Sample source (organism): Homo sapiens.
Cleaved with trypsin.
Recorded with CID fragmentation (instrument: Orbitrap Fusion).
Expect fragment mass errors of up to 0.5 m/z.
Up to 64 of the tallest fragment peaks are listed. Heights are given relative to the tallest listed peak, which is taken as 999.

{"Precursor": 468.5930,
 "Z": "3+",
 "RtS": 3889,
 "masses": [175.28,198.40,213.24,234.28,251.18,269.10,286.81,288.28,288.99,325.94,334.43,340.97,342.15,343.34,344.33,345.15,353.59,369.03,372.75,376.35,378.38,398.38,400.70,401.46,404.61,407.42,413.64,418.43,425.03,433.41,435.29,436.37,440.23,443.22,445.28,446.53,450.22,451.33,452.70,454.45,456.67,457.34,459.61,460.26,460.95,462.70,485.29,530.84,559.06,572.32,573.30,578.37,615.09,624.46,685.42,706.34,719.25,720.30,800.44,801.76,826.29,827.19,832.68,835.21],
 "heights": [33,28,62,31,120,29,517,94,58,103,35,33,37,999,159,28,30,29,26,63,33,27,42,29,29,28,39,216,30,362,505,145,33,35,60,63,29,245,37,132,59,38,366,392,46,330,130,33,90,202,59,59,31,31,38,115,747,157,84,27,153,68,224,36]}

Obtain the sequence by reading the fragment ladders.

Taking the precursor at m/z 468.5930 with its charge of 3+, we get a neutral mass of 1402.757 Da.

y-ion ladder, read starting at the C-terminus, from H2O plus a proton (19.018):
y1 175.28: +156.26 = R
y2 288.28: +113.00 = L/I
y3 435.29: +147.01 = F
y4 572.32: +137.03 = H
y5 685.42: +113.10 = L/I
y6 800.44: +115.02 = D
Between the last y ion and the whole peptide (MH+): 603.32 = residues left unassigned

The b series goes from the N-terminus, and its starting value is a proton (1.007):
b 719.25: +718.24 = residues left unassigned
b 832.68: +113.43 = L/I

Together the steps give [gap 603.32]DLHFLR, with each open stretch written as its mass. Each L may be isoleucine.

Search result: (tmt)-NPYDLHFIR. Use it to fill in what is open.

(tmt)-NPY weighs 603.322, for the gap of 603.32.
Total: 1402.756 Da calculated, 1402.757 Da from the precursor.

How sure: near certain
Labelled peaks: 175.28 (y1), 288.28 (y2), 435.29 (y3), 572.32 (y4), 286.81 (y4 2+), 685.42 (y5), 343.34 (y5 2+), 800.44 (y6), 400.70 (y6 2+), 530.84 (y8 2+), 719.25 (b4), 832.68 (b5), 485.29 (b6 2+), 559.06 (b7 2+), 462.70 (precursor-H2O 3+), 436.37 (y3 isotope), 573.30 (y4 isotope), 720.30 (b4 isotope)